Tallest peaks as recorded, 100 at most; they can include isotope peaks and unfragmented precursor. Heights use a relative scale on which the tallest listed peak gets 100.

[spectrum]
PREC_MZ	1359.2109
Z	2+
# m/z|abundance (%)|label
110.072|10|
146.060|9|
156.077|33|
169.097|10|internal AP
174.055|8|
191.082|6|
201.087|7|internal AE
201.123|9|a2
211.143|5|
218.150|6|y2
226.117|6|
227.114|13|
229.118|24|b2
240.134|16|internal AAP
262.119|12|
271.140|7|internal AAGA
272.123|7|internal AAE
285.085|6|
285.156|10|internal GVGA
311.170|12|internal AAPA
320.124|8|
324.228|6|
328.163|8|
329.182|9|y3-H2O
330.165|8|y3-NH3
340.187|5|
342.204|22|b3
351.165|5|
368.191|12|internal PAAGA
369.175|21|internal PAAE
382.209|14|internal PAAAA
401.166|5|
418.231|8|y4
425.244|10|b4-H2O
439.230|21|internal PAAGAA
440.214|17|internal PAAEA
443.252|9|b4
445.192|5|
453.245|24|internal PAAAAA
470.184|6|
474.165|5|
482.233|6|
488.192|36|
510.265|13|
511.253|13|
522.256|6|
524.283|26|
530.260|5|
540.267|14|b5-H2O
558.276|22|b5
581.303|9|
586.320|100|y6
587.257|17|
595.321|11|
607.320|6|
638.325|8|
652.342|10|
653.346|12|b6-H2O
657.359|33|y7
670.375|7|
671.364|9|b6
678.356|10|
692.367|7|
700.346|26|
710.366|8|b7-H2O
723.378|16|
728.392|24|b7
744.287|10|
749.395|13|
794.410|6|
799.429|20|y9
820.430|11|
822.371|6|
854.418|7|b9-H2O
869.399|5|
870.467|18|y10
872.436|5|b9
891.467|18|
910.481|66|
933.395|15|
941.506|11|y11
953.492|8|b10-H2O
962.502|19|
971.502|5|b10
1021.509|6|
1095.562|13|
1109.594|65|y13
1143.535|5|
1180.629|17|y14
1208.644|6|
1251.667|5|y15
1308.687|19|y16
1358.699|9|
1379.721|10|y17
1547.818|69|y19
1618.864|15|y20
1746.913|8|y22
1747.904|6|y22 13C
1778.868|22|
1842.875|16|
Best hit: DLITN[+0.9840]IGSGVGAAPAAGAAPAAAAAAPAAEAK (99%)
PTMs: deamidation on N5
Monoisotopic mass: 2716.4032 Da
Intensity explained: 55%
Backbone bonds with an ion: 22 of 31
Taxon: Spodoptera frugiperda
Order not fixed by the main ion series: D1-L2, S8-G9, G11-A12, P14-A15, P20-A21, P27-A28, A29-E30, A31-K32

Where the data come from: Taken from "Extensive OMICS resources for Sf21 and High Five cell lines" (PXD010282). The study covers Spodoptera frugiperda and Trichoplusia ni. Conditions of this sample: strain: Sf21; material: cells; extract: tryptic peptides, high pH reversed-phase prefractionated; method: MaxQuant Andromeda peak list, HCD FTMS. The sample was digested using trypsin. Fragments with a clear isotope pattern were recalculated as singly charged ions.